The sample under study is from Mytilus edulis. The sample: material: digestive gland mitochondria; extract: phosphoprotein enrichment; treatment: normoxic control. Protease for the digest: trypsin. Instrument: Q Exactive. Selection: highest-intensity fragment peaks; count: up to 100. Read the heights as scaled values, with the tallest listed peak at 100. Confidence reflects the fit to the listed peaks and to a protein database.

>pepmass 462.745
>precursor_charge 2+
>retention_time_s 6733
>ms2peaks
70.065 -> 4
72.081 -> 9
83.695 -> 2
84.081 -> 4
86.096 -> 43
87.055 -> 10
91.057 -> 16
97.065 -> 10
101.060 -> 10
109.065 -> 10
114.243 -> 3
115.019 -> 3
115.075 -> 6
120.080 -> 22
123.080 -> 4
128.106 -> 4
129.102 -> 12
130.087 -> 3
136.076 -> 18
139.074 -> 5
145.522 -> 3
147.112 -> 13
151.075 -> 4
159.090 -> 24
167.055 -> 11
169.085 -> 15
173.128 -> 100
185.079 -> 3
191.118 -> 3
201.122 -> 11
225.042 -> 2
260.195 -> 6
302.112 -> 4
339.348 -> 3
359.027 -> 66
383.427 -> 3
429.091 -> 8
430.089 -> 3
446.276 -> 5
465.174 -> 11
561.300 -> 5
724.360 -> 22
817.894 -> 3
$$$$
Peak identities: imm(K-NH3) at 84.081, imm(L/I) at 86.096, y1-H2O at 129.102, y1-NH3 at 130.087, imm(Y) at 136.076, y1 at 147.112, imm(W) at 159.090, a2 at 173.128, b2 at 201.122, y2 at 260.195, int. DW at 302.112, y3 at 446.276, int. YDW at 465.174, y4 at 561.300, y5 at 724.360
What it could be: {"SLYDWLK": "almost certain"}
Modifications: none; Formula: C45H65N9O12; Matched intensity: 54%; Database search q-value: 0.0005; Protein match: PIK3CA_B_D (MEDL_61433, A0A8S3V4B9); Location: 895-901; Measured neutral mass: 923.475 Da